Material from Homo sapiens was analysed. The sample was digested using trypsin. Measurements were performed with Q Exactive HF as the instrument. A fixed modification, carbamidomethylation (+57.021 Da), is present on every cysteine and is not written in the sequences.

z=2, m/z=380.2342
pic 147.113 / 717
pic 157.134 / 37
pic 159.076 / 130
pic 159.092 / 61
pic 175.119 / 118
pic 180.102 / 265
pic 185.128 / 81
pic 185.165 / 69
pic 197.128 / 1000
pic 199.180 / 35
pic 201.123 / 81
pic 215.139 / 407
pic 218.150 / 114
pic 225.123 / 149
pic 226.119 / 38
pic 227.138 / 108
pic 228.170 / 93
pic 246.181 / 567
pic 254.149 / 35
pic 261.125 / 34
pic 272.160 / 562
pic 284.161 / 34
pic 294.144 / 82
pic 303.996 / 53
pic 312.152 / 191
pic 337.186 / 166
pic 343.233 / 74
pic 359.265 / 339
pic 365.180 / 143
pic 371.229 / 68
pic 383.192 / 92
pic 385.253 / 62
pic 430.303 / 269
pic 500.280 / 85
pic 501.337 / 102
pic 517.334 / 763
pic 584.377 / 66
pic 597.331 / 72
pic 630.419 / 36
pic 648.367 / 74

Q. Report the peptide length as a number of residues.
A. 7 residues in total.

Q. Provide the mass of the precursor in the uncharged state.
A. With 1.00728 as the proton mass, (m/z − 1.00728) × 2 = 758.454 Da.

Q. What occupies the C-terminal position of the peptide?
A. Lysine (K).

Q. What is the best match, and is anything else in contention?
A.
  ELSALVK (confidence 90%)

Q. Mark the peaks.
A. 517.33: y5; 147.11: y1; 246.18: y2; 272.16: LSA internal; 215.14: a2; 359.27: y3; 430.30: y4; 312.15: b3-H2O; 225.12: b2-H2O; 159.08: SA internal; 228.17: y2-H2O; 383.19: b4-H2O; 201.12: LS internal; 185.13: AL internal; 371.23: prec-H2O^2; 157.13: AL-CO internal; 630.42: y6; 254.15: LSA-H2O internal

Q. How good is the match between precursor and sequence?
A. With a calculated m/z of 380.2342, the error comes to +0.1 ppm.